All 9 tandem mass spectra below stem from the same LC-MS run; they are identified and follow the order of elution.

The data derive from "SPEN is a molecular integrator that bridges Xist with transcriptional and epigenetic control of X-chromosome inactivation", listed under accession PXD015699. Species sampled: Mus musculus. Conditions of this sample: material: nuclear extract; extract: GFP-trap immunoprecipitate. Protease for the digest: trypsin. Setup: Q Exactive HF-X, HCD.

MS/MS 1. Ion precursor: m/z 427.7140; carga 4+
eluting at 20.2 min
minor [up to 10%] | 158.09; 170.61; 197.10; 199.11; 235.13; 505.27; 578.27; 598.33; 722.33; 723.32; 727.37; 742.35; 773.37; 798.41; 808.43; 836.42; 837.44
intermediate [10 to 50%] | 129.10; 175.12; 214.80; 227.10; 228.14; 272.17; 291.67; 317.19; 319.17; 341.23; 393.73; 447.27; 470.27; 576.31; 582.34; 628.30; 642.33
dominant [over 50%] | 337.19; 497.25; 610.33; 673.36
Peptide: RALEQEAHMHSTAAR (confidence 99%)
Mods: none
Mass error: -0.1 ppm
Assignments: 175.12 -> y1 +R | 317.19 -> y3 +AA | 505.27 -> y5 +ST | 642.33 -> y6 +H | 773.37 -> y7 +M | 228.14 -> b2 +RA | 341.23 -> b3 +L | 470.27 -> b4 +E | 598.33 -> b5 +Q | 727.37 -> b6 +E | 798.41 -> b7 +A | 158.09 -> y1-NH3
Likely also present: GRGPELPEKGSR (3+), giving 319.17 -> y3 | 447.27 -> y4 | 497.25 -> b5 | 576.31 -> y5 | 610.33 -> b6 | 673.36 -> y6 | 836.42 -> b8

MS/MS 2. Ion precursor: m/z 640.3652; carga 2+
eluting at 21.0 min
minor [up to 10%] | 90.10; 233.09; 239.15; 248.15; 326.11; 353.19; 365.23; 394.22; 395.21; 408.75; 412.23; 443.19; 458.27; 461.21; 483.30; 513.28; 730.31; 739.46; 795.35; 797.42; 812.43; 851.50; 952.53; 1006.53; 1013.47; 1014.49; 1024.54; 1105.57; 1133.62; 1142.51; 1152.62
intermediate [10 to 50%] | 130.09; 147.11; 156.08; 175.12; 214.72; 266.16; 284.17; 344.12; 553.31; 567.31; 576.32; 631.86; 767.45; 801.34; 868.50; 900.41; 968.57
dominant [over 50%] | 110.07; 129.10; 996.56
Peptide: VRNINGITQHK (confidence 99%)
Mods: none
Mass error: +0.1 ppm
Assignments: 147.11 -> y1 +K | 284.17 -> y2 +H | 412.23 -> y3 +Q | 513.28 -> y4 +T | 797.42 -> y7 +NGI | 1024.54 -> y9 +NI | 483.30 -> b4 | 767.45 -> b7 +NGI | 868.50 -> b8 +T | 996.56 -> b9 +Q | 1133.62 -> b10 +H | 567.31 -> b10^2 | 129.10 -> y1-H2O | 130.09 -> y1-NH3 | 266.16 -> y2-H2O | 394.22 -> y3-H2O | 395.21 -> y3-NH3 | 239.15 -> b2-NH3 | 353.19 -> b3-NH3 | 739.46 -> a7 | 968.57 -> a9 | 110.07 -> immonium H

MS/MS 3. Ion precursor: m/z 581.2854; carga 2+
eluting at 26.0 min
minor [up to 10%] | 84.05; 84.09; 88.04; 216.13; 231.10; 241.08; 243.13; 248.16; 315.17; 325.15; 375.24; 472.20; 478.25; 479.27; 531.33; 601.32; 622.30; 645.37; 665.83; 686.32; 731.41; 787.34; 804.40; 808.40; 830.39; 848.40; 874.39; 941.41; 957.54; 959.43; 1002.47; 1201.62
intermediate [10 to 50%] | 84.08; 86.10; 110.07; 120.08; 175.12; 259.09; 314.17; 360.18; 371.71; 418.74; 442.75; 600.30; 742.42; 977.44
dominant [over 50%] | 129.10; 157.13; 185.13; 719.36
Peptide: ALEEPGSTEKT (confidence 99%)
Mods: none
Mass error: +0.1 ppm
Assignments: 248.16 -> y2 +KT | 478.25 -> y4 +TE | 622.30 -> y6 +GS | 719.36 -> y7 +P | 360.18 -> y7^2 | 848.40 -> y8 +E | 977.44 -> y9 +E | 185.13 -> b2 +AL | 314.17 -> b3 +E | 830.39 -> y8-H2O | 959.43 -> y9-H2O | 157.13 -> a2 | 231.10 -> int. TE | 241.08 -> int. EE-H2O | 243.13 -> int. LE | 259.09 -> int. EE | 472.20 -> int. PGSTE | 600.30 -> int. PGSTEK | 84.05 -> immonium E-H2O | 84.08 -> immonium K-NH3 | 86.10 -> immonium L/I
Likely also present: KGEVEEDSKPNGVLSR (3+), giving 175.12 -> y1 | 315.17 -> b3 | 375.24 -> y3 | 531.33 -> y5 | 645.37 -> y6 | 742.42 -> y7 | 874.39 -> b8 | 957.54 -> y9 | 1002.47 -> b9 | 1201.62 -> y11

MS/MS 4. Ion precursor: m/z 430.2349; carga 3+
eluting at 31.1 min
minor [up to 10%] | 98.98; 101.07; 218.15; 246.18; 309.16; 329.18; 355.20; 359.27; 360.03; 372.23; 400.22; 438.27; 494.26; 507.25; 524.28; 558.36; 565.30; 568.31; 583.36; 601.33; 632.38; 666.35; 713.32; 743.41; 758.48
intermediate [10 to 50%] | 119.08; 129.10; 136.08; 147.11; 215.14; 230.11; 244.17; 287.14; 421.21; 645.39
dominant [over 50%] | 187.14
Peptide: SKPPNVTAFEAK (confidence 90%)
Mods: none
Mass error: +0.4 ppm
Assignments: 147.11 -> y1 +K | 218.15 -> y2 +A | 494.26 -> y4 +FE | 565.30 -> y5 +A | 666.35 -> y6 +T | 601.33 -> y11^2 | 524.28 -> b5 | 129.10 -> y1-H2O | 329.18 -> y3-H2O | 507.25 -> b5-NH3

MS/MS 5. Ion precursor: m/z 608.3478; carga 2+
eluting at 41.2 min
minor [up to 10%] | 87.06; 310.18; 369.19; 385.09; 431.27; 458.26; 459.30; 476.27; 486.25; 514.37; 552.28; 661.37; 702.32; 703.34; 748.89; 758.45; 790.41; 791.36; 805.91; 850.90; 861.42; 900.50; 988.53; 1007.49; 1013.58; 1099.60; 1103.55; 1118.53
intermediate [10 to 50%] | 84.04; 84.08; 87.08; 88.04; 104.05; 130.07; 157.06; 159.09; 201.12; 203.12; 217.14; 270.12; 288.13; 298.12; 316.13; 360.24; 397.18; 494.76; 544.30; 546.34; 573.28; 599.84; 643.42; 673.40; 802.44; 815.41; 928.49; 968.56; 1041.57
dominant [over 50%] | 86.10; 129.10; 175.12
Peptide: VMARDELILR (confidence 99%)
Mods: none
Mass error: +0.4 ppm
Assignments: 175.12 -> y1 +R | 514.37 -> y4 +LIL | 643.42 -> y5 +E | 458.26 -> b4 | 573.28 -> b5 +D | 702.32 -> b6 +E | 815.41 -> b7 +L | 928.49 -> b8 +I | 1041.57 -> b9 +L | 968.56 -> y8-NH3 | 1099.60 -> y9-NH3 | 203.12 -> a2 | 900.50 -> a8 | 1013.58 -> a9 | 599.84 -> prec-NH3^2 | 84.04 -> immonium E-H2O | 86.10 -> immonium L/I | 88.04 -> immonium D | 104.05 -> immonium M

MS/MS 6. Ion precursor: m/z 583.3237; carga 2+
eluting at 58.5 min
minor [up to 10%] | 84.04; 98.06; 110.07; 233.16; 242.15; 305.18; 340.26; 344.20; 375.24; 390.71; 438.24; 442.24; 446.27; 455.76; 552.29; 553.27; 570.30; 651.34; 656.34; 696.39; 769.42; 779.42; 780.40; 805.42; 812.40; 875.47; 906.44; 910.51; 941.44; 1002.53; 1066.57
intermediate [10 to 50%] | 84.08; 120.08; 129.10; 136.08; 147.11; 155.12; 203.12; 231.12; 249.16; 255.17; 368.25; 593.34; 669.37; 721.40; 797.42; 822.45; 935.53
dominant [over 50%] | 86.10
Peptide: VMLTQFAVTR (confidence 99%)
Mods: none
Mass error: +0.3 ppm
Assignments: 375.24 -> y3 +VTR | 446.27 -> y4 +A | 593.34 -> y5 +F | 721.40 -> y6 +Q | 822.45 -> y7 +T | 935.53 -> y8 +L | 1066.57 -> y9 +M | 231.12 -> b2 +VM | 344.20 -> b3 +L | 805.42 -> y7-NH3 | 203.12 -> a2 | 84.04 -> immonium Q-NH3 | 86.10 -> immonium L/I | 120.08 -> immonium F

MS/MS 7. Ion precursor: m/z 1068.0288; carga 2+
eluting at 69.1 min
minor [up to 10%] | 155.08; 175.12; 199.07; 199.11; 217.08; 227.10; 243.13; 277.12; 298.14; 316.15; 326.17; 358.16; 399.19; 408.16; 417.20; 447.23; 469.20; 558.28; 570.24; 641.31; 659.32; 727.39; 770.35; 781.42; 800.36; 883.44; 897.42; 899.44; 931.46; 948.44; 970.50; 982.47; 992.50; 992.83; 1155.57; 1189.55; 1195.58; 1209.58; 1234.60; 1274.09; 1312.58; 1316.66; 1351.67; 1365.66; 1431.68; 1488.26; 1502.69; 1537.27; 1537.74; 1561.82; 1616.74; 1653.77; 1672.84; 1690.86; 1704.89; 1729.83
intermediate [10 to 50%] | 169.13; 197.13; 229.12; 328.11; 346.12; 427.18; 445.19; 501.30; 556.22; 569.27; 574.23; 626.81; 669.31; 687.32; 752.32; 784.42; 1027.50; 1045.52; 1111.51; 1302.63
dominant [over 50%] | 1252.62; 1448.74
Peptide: ESEVELPVPGAGADGPEPGLSK (confidence 99%)
Mods: none
Mass error: +0.0 ppm
Assignments: 501.30 -> y5 | 727.39 -> y7 +PE | 784.42 -> y8 +G | 899.44 -> y9 +D | 1027.50 -> y11 +GA | 1155.57 -> y13 +GA | 1252.62 -> y14 +P | 626.81 -> y14^2 | 1448.74 -> y16 +PV | 1561.82 -> y17 +L | 781.42 -> y17^2 | 1690.86 -> y18 +E | 217.08 -> b2 +ES | 346.12 -> b3 +E | 445.19 -> b4 +V | 574.23 -> b5 +E | 687.32 -> b6 +L | 883.44 -> b8 +PV | 1234.60 -> y14-H2O | 199.07 -> b2-H2O | 328.11 -> b3-H2O | 427.18 -> b4-H2O | 556.22 -> b5-H2O | 669.31 -> b6-H2O | 1616.74 -> b17-H2O | 417.20 -> a4 | 659.32 -> a6 | 155.08 -> int. PG | 169.13 -> int. PV-CO | 197.13 -> int. PV | 199.11 -> int. PE-CO | 227.10 -> int. PE | 229.12 -> int. EV | 243.13 -> int. EL | 298.14 -> int. SEV-H2O | 316.15 -> int. SEV | 358.16 -> int. EVE | 469.20 -> int. PGAGAD

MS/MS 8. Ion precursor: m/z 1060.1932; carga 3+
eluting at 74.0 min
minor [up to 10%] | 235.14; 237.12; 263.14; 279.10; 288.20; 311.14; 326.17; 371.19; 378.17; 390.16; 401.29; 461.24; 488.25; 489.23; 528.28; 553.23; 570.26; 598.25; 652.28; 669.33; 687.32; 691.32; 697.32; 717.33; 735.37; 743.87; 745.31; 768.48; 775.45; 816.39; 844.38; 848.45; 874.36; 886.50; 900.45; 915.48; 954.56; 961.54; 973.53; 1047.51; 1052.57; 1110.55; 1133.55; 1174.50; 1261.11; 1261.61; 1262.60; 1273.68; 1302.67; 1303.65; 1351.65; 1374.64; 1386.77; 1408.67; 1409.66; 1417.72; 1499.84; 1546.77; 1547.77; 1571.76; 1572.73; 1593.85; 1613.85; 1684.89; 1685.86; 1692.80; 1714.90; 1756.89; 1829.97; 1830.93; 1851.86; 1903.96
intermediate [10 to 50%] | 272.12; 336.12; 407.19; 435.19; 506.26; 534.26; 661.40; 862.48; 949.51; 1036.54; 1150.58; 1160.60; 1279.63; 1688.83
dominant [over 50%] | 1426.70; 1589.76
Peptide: TYTETINHHYLLFQDTDLSSFHNLLR (confidence 90%)
Mods: none
Mass error: +1.8 ppm
Assignments: 288.20 -> y2 +LR | 401.29 -> y3 +L | 886.50 -> y7 | 973.53 -> y8 +S | 1302.67 -> y11 +TDL | 1417.72 -> y12 +D | 1692.80 -> y14 +FQ | 687.32 -> b11^2 | 743.87 -> b12^2 +L | 691.32 -> b6-H2O | 735.37 -> b12-NH3^2 | 237.12 -> a2
Likely also present: YKDTNLLILFKEDYFAK (2+), giving 407.19 -> b3 | 848.45 -> b7 | 900.45 -> y7 | 961.54 -> b8 | 1047.51 -> y8 | 1160.60 -> y9 | 1273.68 -> y10 | 1386.77 -> y11 | 1499.84 -> y12 | 1593.85 -> b13 | 1829.97 -> y15

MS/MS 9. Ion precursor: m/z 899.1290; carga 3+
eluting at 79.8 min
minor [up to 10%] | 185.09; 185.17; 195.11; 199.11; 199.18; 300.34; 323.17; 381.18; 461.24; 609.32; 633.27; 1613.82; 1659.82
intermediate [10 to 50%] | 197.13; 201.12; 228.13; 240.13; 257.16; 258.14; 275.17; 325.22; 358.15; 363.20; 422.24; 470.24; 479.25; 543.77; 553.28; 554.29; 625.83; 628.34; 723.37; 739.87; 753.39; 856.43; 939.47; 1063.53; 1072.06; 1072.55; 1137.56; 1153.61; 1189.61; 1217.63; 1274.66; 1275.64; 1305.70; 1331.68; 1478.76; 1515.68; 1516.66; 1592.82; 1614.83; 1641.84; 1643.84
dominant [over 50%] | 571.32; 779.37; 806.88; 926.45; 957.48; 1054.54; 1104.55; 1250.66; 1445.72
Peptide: RLSVDGPMTFLGGNPVKFPEMFQK (confidence 99%)
Mods: none
Mass error: -0.4 ppm
Assignments: 275.17 -> y2 +QK | 422.24 -> y3 +F | 553.28 -> y4 +M | 779.37 -> y6 +PE | 926.45 -> y7 +F | 1054.54 -> y8 +K | 1153.61 -> y9 +V | 1250.66 -> y10 +P | 625.83 -> y10^2 | 1478.76 -> y13 +GGN | 739.87 -> y13^2 | 571.32 -> b5 | 628.34 -> b6 +G | 363.20 -> b7^2 +P | 856.43 -> b8 +M | 957.48 -> b9 +T | 479.25 -> b9^2 | 1104.55 -> b10 +F | 1217.63 -> b11 +L | 609.32 -> b11^2 | 1274.66 -> b12 +G | 1331.68 -> b13 +G | 1445.72 -> b14 +N | 723.37 -> b14^2 | 1641.84 -> b16 +PV | 1072.06 -> b20^2 | 257.16 -> y2-H2O | 258.14 -> y2-NH3 | 554.29 -> b5-NH3 | 939.47 -> b9-H2O | 470.24 -> b9-H2O^2 | 543.77 -> b10-H2O^2 | 1063.53 -> b20-NH3^2 | 197.13 -> int. PV | 201.12 -> int. LS | 228.13 -> int. LGG | 325.22 -> int. PVK | 358.15 -> int. PEM | 633.27 -> int. PEMFQ | 1072.55 -> b20^2 M+1